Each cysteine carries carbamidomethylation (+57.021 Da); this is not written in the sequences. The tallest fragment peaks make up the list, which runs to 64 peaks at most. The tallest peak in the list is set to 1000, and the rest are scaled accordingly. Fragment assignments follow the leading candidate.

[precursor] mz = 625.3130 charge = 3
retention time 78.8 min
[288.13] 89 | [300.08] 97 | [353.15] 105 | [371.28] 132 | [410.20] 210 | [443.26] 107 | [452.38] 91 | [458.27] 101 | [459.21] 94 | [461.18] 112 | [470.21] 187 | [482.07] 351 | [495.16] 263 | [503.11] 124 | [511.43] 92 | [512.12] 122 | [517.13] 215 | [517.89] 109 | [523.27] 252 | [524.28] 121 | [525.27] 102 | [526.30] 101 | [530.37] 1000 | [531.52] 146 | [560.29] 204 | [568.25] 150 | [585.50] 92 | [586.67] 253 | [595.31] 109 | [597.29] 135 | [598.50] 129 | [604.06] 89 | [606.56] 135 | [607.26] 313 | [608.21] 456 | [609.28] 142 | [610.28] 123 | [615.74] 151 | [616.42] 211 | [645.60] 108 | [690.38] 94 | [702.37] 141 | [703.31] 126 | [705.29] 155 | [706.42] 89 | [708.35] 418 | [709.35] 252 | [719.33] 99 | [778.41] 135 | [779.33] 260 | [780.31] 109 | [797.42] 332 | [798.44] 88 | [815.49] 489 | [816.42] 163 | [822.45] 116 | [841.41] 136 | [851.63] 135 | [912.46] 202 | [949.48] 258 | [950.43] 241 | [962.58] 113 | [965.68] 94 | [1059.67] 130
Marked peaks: 461.18: y5, 608.21: y6 +F, 705.29: y7 +P, 962.58: y10 +EAG, 482.07: y10++, 1059.67: y11 +P, 530.37: y11++, 586.67: y12++ +I, 702.37: b7, 815.49: b8 +I, 912.46: b9 +P, 585.50: b12++ +EAG, 797.42: b8-H2O, 288.13: a3, 609.28: y6 M+1, 706.42: y7 M+1, 798.44: b8-H2O M+1, 816.42: b8 M+1
Call: TDVDLGTIPEAGPFGGATR (prob. 0.90)
Formula: C81H128N22O29 | Calculated mass: 1872.9218 Da | Backbone bonds with an ion: 6 of 18 | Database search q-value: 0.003 | Protein: 5'-nucleotidase family protein (MXAN_2661, Q1D8Z3) | Position in protein: 57-75

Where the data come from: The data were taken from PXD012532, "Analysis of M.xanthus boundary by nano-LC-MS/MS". Sample origin: Myxococcus xanthus DK 1622. The protease here was trypsin. The instrument in this experiment was LTQ Orbitrap Velos; ions were fragmented by CID. Expect fragment mass errors of up to 0.5 m/z.